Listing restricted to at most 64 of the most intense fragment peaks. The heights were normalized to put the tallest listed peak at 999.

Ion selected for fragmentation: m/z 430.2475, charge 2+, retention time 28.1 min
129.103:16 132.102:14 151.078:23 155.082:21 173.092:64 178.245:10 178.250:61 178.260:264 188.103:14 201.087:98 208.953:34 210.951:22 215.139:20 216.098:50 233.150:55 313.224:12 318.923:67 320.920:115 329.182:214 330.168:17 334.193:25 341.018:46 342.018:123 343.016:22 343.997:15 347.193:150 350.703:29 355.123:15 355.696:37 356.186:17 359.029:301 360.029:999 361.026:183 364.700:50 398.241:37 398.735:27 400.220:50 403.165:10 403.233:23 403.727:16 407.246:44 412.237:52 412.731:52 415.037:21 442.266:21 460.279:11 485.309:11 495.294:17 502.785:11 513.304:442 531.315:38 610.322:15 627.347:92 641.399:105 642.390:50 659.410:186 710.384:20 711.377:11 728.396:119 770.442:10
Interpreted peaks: y(1)+ +L 132.102, y(2)+ +T 233.150, y(3)+ +N 347.193, y(4)+ +I 460.279, y(5)+ +A 531.315, y(6)+ +K 659.410, b(2)+ +AE 201.087, b(3)+ +K 329.182, b(4)+ +A 400.220, b(5)+ +I 513.304, b(6)+ +N 627.347, b(7)+ +T 728.396, b(7)++ 364.700, y(2)-H2O+ 215.139, y(3)-NH3+ 330.168, y(4)-H2O+ 442.266, y(6)-H2O+ 641.399, y(7)-H2O+ 770.442, b(5)-H2O+ 495.294, b(6)-NH3+ 610.322, b(7)-H2O+ 710.384, b(7)-H2O++ 355.696, b(7)-NH3++ 356.186, a(2)+ 173.092, a(5)+ 485.309, NT-CO internal 188.103, NT internal 216.098, KAI internal 313.224
Putative peptide: AEKAINTL
Confidence: high, 99%
Not ruled out: none found
Modified residues: none | Elemental formula: C37H66N10O13 | Calculated mass: 858.4811 Da | Share of listed intensity explained: 42% | Bond coverage: 6 of 7 | Neutral mass: 858.480 Da | Order not fixed by the main ion series: A1-E2

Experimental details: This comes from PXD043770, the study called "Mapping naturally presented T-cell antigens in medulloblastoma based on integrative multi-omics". Sample organism: Homo sapiens. Conditions of this sample: material: brain tumor tissue; clinical group: medulloblastoma; extract: HLA class I immunoprecipitation (W6/32). Proteolytic digestion was not part of the sample preparation. Data were collected with CID fragmentation on Orbitrap Fusion Lumos.